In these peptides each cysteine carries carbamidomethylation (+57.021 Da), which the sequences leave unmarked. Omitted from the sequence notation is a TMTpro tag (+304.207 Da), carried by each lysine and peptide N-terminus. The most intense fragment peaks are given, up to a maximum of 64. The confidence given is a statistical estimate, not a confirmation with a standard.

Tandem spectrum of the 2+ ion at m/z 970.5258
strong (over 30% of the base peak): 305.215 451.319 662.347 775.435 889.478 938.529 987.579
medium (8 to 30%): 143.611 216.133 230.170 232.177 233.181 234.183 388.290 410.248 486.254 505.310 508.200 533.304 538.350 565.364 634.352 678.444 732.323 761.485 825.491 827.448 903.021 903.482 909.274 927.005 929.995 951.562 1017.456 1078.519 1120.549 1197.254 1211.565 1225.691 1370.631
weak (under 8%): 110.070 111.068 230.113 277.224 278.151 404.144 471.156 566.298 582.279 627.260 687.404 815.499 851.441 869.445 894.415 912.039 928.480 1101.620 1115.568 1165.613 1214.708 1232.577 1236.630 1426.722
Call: PMEINPEM[+15.9949]LNK
Confidence in the match: near certain
Lower-ranked matches: none
Formula: C72[13C]14H144N16[15N]4O25S2
Precursor error: -1.7 ppm
Matched intensity: 52%
Source protein: Ubiquitin carboxyl-terminal hydrolase isozyme L1 (UCHL1, P09936)
Residues: 5-15
Taxon: Homo sapiens
Measured neutral mass: 1939.037 Da
Residues whose order the peaks leave open: P1-M2, P6-E7
Peak annotations:
ion	m/z
y1	451.319
y2	565.364
y3	678.444
y4	825.491
y7	1165.613
b2	533.304
b3	662.347
b4	775.435
b5	889.478
b7	1115.568
y4-CH4SO	761.485
y6-CH4SO	987.579
y7-CH4SO	1101.620
y8-CH4SO	1214.708
a2	505.310
a3	634.352
precursor-CH4SO 2+	938.529
intact tag	305.215

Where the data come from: Sample from Homo sapiens. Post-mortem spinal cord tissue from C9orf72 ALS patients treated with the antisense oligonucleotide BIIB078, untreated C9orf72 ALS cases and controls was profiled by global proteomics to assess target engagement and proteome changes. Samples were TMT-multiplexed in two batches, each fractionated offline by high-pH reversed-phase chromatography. Sample conditions: run type: fraction series; material: spinal cord tissue; extract: high-pH reversed-phase peptide fraction; fraction: 86. Proteins were proteolysed with trypsin. Instrument: Orbitrap Astral; fragmentation: HCD.